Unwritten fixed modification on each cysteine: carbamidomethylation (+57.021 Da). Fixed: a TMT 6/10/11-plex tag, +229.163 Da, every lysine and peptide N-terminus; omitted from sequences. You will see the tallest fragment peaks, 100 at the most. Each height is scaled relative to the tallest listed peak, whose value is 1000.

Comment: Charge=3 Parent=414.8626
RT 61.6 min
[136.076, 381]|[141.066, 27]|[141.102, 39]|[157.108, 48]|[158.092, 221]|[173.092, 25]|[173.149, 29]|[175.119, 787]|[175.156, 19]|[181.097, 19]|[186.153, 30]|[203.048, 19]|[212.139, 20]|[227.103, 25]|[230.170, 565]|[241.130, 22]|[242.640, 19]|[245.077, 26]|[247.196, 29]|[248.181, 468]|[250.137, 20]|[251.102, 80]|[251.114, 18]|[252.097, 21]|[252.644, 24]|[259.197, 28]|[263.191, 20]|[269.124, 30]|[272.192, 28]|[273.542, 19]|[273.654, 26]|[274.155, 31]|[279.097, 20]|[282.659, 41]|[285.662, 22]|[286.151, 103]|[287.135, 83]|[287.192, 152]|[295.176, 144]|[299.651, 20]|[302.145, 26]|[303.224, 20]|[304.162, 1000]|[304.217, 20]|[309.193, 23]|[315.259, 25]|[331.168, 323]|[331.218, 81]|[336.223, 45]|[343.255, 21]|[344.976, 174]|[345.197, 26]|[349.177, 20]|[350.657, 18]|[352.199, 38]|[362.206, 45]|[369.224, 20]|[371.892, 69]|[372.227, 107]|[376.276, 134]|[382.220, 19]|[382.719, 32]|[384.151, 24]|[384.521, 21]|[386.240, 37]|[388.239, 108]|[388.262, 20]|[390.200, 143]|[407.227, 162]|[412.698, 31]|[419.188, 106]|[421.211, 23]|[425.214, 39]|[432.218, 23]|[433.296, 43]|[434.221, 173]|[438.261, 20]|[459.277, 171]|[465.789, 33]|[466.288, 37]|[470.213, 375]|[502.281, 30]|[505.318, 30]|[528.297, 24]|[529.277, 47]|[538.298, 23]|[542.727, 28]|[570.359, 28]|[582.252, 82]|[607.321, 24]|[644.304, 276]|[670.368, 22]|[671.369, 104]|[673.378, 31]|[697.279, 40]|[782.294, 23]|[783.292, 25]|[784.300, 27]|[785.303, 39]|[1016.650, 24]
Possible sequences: {"CRDYDER": "99%"}
Calculated mass: 1241.5662 Da
Precursor error: -0.2 ppm
Explained intensity: 56%
Bond coverage: 6 of 6
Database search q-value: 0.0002
Source protein: RNA-binding protein 27 (RBM27, Q9P2N5)
Location: 279-285
Precursor neutral mass: 1241.566 Da
Stretches of unproven order: none
Fragment assignments: imm. Y (136.076), y1-H2O (157.108), y1-NH3 (158.092), y1 (175.119), cleaved tag (230.170), DE internal (245.077), DY-CO internal (251.102), b2^2 (273.654), DY internal (279.097), y2-H2O (286.151), y2-NH3 (287.135), y2 (304.162), b3^2 (331.168), a1 (362.206), b1 (390.200), b4^2 (412.698), y3 (419.188), b5^2 (470.213), b2-NH3 (529.277), y4 (582.252), b3-NH3 (644.304), y5 (697.279)

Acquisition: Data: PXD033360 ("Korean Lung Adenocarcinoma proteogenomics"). Sample species: Homo sapiens. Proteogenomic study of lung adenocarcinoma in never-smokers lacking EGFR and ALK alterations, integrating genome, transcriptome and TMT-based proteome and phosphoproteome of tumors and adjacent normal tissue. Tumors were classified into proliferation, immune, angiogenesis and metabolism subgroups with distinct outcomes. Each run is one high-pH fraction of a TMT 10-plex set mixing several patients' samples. Recorded for this sample: material: lung tissue; clinical group: never-smoker lung adenocarcinoma without EGFR or ALK alteration; extract: tryptic peptides, high-pH reversed-phase fraction, global proteome; fraction: 1. Peptides were generated by digestion with trypsin. Which instrument and fragmentation? Q Exactive and HCD.